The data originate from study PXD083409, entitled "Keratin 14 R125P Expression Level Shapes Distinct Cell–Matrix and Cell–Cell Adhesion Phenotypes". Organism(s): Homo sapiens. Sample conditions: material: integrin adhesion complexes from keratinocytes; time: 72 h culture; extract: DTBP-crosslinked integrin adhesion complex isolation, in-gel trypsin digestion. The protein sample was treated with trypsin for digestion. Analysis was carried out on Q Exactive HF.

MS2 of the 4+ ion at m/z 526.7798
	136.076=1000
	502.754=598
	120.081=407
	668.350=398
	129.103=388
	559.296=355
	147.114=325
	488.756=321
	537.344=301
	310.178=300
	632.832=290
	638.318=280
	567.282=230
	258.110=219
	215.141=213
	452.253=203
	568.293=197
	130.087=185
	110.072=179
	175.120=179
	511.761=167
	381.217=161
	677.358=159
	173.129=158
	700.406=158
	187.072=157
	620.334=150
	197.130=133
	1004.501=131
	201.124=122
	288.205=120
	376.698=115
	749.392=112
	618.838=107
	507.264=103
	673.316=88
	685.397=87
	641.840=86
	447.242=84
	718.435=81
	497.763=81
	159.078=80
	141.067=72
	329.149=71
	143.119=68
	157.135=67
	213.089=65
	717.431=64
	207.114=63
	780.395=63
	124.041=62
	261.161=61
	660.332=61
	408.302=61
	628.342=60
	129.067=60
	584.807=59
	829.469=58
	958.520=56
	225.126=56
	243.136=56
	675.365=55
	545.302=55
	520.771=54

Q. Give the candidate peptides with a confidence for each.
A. ELYERPPHLFAIADAAYK
Estimated confidence: 0.99

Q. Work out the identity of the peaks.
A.
110.072  immonium H
120.081  immonium F
129.103  y1-H2O
130.087  y1-NH3
136.076  immonium Y
147.114  y1
159.078  int(AD-CO)
187.072  int(AD)
215.141  a2
225.126  b2-H2O
243.136  b2
258.110  int(ADA)
261.161  int(LF)
310.178  y2
329.149  int(ADAA)
381.217  y3
452.253  y4
502.754  b8-H2O++
511.761  b8++
559.296  b9-H2O++
567.282  y5
632.832  b10-H2O++
638.318  y6
641.840  b10++
668.350  b11-H2O++
677.358  b11++
1004.501  b8-H2O

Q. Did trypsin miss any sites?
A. Missed sites: 0.

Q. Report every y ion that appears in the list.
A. y1, y2, y3, y4, y5 and y6.

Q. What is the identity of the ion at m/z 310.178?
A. Identity of m/z 310.178: y2 - the last 2 residues (YK), charge 1+.